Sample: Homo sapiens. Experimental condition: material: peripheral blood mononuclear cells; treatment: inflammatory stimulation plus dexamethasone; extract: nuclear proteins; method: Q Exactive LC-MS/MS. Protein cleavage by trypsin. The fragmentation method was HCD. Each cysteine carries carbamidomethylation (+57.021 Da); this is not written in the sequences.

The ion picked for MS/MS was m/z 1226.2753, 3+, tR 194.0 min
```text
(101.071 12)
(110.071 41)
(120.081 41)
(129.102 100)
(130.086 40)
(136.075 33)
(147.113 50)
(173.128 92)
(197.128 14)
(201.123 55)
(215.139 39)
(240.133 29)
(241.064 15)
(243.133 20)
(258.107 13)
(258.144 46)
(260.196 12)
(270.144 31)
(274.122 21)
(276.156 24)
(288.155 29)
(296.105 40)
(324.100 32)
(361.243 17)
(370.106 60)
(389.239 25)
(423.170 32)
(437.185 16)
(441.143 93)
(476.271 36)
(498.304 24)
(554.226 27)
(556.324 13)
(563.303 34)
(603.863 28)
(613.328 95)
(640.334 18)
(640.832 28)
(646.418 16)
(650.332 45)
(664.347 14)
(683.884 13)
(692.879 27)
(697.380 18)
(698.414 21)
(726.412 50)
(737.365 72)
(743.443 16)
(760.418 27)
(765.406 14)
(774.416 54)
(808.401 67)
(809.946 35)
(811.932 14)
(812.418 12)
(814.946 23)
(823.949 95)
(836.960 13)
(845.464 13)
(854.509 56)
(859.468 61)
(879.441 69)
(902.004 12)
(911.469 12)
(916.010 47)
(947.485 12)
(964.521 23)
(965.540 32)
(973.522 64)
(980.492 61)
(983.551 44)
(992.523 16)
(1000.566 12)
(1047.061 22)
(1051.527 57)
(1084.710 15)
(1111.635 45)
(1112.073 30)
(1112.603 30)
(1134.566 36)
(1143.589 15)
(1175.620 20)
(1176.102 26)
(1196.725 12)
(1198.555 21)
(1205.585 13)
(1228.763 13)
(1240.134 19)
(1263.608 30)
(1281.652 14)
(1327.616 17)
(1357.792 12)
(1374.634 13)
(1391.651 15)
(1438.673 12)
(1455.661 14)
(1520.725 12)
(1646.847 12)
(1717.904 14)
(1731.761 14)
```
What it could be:
#1 EIVRDIKEKLCYVALDFEQEM[Oxidation]ATAASSSSLEK (prob. 99%)
Mods: oxidation on M21
Chemical formula: C158H258N40O56S2
Precursor mass error: +0.8 ppm
Explained intensity: 73%
Measured neutral mass: 3675.804 Da
Assignments: imm Q (101.071); imm F (120.081); y1-H2O (129.102); y1-NH3 (130.086); imm Y (136.075); y1 (147.113); internal SL-CO (173.128); internal SL (201.123); a2 (215.139); b2 (243.133); internal EQ (258.107); y2-H2O (258.144); internal SSL-H2O (270.144); internal LC (274.122); y2 (276.156); internal SSL (288.155); internal CY-CO (296.105); internal CY (324.100); y3 (389.239); internal CYV (423.170); internal LCY (437.185); y4 (476.271); b4 (498.304); b9 2+ (556.324); y5 (563.303); b10-H2O 2+ (603.863); b5 (613.328); y6 (650.332); b11-H2O 2+ (683.884); b11 2+ (692.879); a6 (698.414); b6 (726.412); y7 (737.365); b12-H2O 2+ (765.406); b12 2+ (774.416); y8 (808.401); b13-H2O 2+ (814.946); b13 2+ (823.949); b7 (854.509); b14 2+ (859.468); y9 (879.441); b15 2+ (916.010); b16-H2O 2+ (964.521); b8-H2O (965.540); b16 2+ (973.522); y10 (980.492); b8 (983.551); b17 2+ (1047.061); y11 (1051.527); b9 (1111.635); y12-CH4SO (1134.566); b19 2+ (1175.620); y12 (1198.555); b20 2+ (1240.134); y13-CH4SO (1263.608); y13 (1327.616); y14 (1455.661); b14 (1717.904); y16 (1731.761)